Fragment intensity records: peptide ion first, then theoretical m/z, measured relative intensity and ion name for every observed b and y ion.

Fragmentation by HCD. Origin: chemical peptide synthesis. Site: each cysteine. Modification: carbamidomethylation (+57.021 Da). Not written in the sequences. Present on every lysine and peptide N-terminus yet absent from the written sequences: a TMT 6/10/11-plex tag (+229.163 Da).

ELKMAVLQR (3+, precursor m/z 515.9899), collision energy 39
- 175.119 15.00 [y1]
- 303.178 1.00 [y2]
- 359.213 4.00 [b1]
- 415.281 5.00 [b3++]
- 416.262 1.00 [y3]
- 472.297 1.00 [b2]
- 480.801 6.00 [b4++]
- 515.330 3.00 [y4]
- 516.320 100.00 [b5++]
- 537.836 2.00 [y7++]
- 565.854 18.01 [b6++]
- 586.367 2.00 [y5]
- 594.378 4.00 [y8++]
- 622.396 6.00 [b7++]
- 686.425 4.00 [b8++]
- 717.408 2.00 [y6]

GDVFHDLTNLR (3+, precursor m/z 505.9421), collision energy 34
- 175.119 19.19 [y1]
- 287.192 2.02 [b1]
- 288.203 4.04 [y2]
- 393.211 30.30 [b5++]
- 402.219 68.70 [b2]
- 434.735 66.65 [y7++]
- 450.724 92.92 [b6++]
- 501.287 85.84 [b3]
- 503.294 40.41 [y4]
- 507.266 9.09 [b7++]
- 508.270 7.07 [y8++]
- 557.790 8.08 [b8++]
- 614.812 4.04 [b9++]
- 615.317 4.04 [y10++]
- 616.378 55.57 [y5]
- 648.355 100.00 [b4]
- 671.354 2.02 [b10++]
- 731.405 83.84 [y6]
- 785.414 1.01 [b5]
- 868.464 15.15 [y7]
- 1015.532 2.02 [y8]

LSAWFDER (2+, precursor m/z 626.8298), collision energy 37
- 175.119 30.00 [y1]
- 304.162 100.00 [y2]
- 343.254 13.00 [b1]
- 419.188 2.00 [y3]
- 430.286 11.00 [b2]
- 501.323 20.00 [b3]
- 566.257 1.00 [y4]
- 687.403 16.00 [b4]
- 752.336 2.00 [y5]
- 823.373 2.00 [y6]
- 834.471 5.00 [b5]
- 910.405 8.00 [y7]
- 949.498 30.00 [b6]
- 1078.541 3.00 [b7]

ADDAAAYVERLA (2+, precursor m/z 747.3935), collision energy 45
- 203.139 10.00 [y2]
- 301.207 23.00 [b1]
- 359.240 35.01 [y3]
- 416.234 36.01 [b2]
- 488.283 6.00 [y4]
- 531.261 93.99 [b3]
- 587.351 5.00 [y5]
- 602.298 52.00 [b4]
- 646.328 5.00 [b10++]
- 673.335 91.02 [b5]
- 744.373 100.00 [b6]
- 750.414 5.00 [y6]
- 821.452 5.00 [y7]
- 892.489 10.00 [y8]
- 907.436 27.00 [b7]
- 963.526 27.00 [y9]
- 1006.504 5.00 [b8]
- 1078.553 10.00 [y10]
- 1135.547 3.00 [b9]